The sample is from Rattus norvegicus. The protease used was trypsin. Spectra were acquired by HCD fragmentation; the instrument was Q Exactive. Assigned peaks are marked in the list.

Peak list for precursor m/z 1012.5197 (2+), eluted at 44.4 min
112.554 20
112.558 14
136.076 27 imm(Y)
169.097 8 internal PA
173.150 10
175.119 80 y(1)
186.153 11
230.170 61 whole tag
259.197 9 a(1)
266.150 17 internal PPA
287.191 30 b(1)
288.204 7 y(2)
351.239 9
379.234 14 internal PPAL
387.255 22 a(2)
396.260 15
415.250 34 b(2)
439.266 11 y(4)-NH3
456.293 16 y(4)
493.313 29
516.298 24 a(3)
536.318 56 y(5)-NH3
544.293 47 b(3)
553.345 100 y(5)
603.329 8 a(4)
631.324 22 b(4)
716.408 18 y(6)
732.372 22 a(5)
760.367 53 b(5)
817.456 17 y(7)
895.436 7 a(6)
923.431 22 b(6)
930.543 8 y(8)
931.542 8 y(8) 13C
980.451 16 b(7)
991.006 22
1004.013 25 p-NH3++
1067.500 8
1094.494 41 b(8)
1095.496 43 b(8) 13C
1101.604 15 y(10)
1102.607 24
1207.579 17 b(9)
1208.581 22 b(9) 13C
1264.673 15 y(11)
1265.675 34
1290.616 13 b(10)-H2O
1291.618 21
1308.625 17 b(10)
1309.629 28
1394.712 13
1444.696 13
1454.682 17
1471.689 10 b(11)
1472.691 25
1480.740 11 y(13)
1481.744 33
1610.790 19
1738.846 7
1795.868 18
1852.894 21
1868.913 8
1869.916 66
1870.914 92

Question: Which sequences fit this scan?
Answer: (tmt)-GQESEYGNITYPPALR
Confidence in the match: 0.99
Other candidates: none close

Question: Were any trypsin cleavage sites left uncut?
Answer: It has none.

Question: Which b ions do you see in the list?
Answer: b1, b2, b3, b4, b5, b6, b7, b8, b9, b10 and b11.

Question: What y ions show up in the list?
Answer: y1, y2, y4, y5, y6, y7, y8, y10, y11 and y13.